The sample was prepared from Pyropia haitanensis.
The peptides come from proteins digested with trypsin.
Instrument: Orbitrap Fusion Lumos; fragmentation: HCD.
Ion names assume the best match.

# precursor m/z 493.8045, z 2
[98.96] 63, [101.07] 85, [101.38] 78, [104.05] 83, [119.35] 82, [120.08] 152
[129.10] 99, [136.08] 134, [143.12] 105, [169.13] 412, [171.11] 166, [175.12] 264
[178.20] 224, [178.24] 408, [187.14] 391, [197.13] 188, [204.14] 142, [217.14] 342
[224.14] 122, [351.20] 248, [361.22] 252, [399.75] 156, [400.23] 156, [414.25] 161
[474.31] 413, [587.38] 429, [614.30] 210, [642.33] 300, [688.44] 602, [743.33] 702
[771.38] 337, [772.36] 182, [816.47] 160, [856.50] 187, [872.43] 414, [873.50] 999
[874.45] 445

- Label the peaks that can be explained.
  y1 +R	175.12
y3 +SV	361.22
y4 +L	474.31
y5 +L	587.38
y6 +T	688.44
y8 +GQ	873.50
b2 +IG	171.11
y7-H2O(2+)	399.75
y7-NH3(2+)	400.23
y8-NH3	856.50
a2	143.12
Imm-Q	101.07

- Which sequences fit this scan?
  IGQTLLSVR 0.99